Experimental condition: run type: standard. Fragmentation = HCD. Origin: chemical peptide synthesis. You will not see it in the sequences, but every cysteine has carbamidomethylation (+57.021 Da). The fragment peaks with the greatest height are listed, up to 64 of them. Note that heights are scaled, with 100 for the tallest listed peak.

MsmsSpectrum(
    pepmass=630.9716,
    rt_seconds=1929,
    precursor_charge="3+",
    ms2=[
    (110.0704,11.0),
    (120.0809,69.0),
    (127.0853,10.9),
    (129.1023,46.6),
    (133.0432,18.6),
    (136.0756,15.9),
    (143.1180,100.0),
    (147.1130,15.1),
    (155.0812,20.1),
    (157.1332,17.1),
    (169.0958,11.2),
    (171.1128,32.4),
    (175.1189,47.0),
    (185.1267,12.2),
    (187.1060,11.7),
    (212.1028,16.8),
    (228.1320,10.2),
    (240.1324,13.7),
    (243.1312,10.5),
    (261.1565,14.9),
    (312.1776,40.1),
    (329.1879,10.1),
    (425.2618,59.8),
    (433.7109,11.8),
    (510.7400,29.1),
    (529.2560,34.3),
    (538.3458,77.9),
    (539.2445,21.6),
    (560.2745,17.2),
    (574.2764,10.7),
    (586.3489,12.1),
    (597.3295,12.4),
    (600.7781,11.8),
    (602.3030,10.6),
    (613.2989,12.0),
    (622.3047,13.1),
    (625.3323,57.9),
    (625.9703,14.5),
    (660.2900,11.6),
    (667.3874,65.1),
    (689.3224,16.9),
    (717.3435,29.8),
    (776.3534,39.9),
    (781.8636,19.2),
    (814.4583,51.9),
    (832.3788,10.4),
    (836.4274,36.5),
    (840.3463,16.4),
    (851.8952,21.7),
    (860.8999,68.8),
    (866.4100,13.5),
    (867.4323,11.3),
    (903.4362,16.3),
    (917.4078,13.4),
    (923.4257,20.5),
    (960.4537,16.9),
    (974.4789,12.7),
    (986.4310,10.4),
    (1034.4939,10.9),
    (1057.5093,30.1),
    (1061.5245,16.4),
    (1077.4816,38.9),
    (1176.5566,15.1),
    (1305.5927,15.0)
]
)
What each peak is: imm H = 110.0704, imm F = 120.0809, imm C(cam) = 133.0432, a(2) = 143.1180, b(2) = 171.1128, y(1) = 175.1189, b(3) = 228.1320, y(2) = 312.1776, b(4) = 329.1879, y(3) = 425.2618, y(4) = 538.3458, y(5) = 667.3874, y(11)²⁺ = 717.3435, y(12)²⁺ = 781.8636, y(6) = 814.4583, y(13)²⁺ = 832.3788, y(14)-H2O²⁺ = 851.8952, y(14)²⁺ = 860.8999, b(9) = 917.4078, y(7) = 974.4789, y(8) = 1061.5245, y(9) = 1176.5566, y(10) = 1305.5927
Plausible peptides:
1. GLGTEKEDSCFELLHR - secure
Modifications: only the fixed ones; Mass error: -0.6 ppm; Matched intensity: 51%; Neutral mass: 1889.893 Da
Probably mixed in: REEPLPNPGSFDELHR (3+), giving b(5) = 625.3323, b(7) = 836.4274, y(7) = 903.4362, y(8) = 960.4537, y(9) = 1057.5093